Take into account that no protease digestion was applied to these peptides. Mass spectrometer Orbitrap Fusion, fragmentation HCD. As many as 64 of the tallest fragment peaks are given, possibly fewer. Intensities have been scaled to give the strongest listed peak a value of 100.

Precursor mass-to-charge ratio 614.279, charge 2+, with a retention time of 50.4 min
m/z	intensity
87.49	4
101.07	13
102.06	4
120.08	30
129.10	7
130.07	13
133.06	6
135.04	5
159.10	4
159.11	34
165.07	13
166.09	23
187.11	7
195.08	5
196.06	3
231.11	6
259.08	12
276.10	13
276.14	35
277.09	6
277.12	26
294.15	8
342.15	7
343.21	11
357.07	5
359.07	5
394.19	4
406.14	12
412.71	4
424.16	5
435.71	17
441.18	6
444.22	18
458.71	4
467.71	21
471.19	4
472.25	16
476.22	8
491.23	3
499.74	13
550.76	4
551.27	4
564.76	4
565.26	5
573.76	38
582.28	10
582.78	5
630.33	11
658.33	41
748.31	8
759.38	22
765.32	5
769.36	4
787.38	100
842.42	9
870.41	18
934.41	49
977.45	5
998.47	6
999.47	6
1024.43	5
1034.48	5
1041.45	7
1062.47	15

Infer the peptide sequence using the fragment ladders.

From precursor m/z 614.279 and charge 2+, the neutral mass comes to 1226.543 Da.

y ladder, read from the C-terminal end, beginning with water plus a proton (19.018):
y1 166.09: +147.07 = F
y2 294.15: +128.06 = Q
y3 441.18: +147.03 = M(+15.99)
y ion 1041.45: +600.27 = an unresolved gap
From the final y ion to the whole peptide (MH+): 186.10 = a gap (could be S + V, in either order)

The b series is read from the N-terminus and starts from a proton (1.007):
b2 187.11: +186.10 = a gap (could be S + V, in either order)
b3 343.21: +156.10 = R
b4 472.25: +129.04 = E
b5 658.33: +186.08 = W
b6 787.38: +129.05 = E
b7 934.41: +147.03 = M(+15.99)
b8 1062.47: +128.06 = Q
End of the b ladder to MH+ - H2O: 147.07 = F

These steps get as far as {186.10}REWEM[Oxidation]QF, leaving the gaps open.

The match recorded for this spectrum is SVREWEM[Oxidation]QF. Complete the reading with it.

186.10: SV, 186.100 by calculation
Whole peptide: calculated 1226.539 Da, measured 1226.543.

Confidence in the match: 99%
Identified fragments: 166.09 = y(1), 294.15 = y(2), 441.18 = y(3), 1041.45 = y(7), 187.11 = b(2), 343.21 = b(3), 472.25 = b(4), 658.33 = b(5), 787.38 = b(6), 394.19 = b(6)²⁺, 934.41 = b(7), 467.71 = b(7)²⁺, 1062.47 = b(8), 276.14 = y(2)-H2O, 277.12 = y(2)-NH3, 424.16 = y(3)-NH3, 977.45 = y(7)-CH4SO, 1024.43 = y(7)-NH3, 870.41 = b(7)-CH4SO, 458.71 = b(7)-H2O²⁺, 998.47 = b(8)-CH4SO, 159.11 = a(2), 630.33 = a(5), 759.38 = a(6), 1034.48 = a(8), 582.28 = precursor-CH4SO²⁺, 259.08 = EM[Oxidation]-H2O internal, 276.10 = M[Oxidation]Q internal, 277.09 = EM[Oxidation] internal, 101.07 = Q immonium, 102.06 = E immonium, 120.08 = F immonium, 999.47 = b(8)-CH4SO isotope